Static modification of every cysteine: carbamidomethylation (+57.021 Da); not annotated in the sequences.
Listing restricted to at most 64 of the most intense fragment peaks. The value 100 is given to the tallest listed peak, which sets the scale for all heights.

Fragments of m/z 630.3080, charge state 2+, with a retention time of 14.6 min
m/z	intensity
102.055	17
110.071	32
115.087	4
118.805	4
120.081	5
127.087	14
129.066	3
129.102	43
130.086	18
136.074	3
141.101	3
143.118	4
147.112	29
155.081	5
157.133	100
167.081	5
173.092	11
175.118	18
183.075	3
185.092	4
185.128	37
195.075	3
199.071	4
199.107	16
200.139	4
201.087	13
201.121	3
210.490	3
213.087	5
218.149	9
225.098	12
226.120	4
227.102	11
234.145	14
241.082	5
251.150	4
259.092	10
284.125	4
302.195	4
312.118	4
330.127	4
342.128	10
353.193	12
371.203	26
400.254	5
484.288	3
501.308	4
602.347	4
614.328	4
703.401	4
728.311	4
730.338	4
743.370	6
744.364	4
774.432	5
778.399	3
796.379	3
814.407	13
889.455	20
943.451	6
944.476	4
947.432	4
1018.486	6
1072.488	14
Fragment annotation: y1 +K 147.112, y4 +GPV 400.254, y5 +T 501.308, y6 +T 602.347, y7 +T 703.401, y8 +A 774.432, y9 +D 889.455, y10 +E 1018.486, y1-H2O 129.102, y1-NH3 130.086, imm(E) 102.055
Peptide matches:
- GSPEDATTTGPVK, fairly confident
Molecular formula: C52H86N14O22 | Mass error: -2.1 ppm | Matched intensity: 23% | Bond coverage: 8 of 12 | Protein match: CRC domain-containing protein (PHATRDRAFT_42794, B7FPK1) | Neutral mass: 1258.601 Da | Order not shown by the fragments: G1-P3, G10-V12

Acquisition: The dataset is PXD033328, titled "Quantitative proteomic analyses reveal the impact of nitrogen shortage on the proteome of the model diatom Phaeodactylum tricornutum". Sample origin: Phaeodactylum tricornutum. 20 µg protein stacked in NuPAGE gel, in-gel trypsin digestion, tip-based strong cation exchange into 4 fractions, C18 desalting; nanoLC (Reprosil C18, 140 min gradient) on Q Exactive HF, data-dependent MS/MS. Sample details: strain: Pt1 CCMP2561; material: cells; time: 7 days. Proteolysis: trypsin. Fragmentation: HCD; instrument: Q Exactive HF.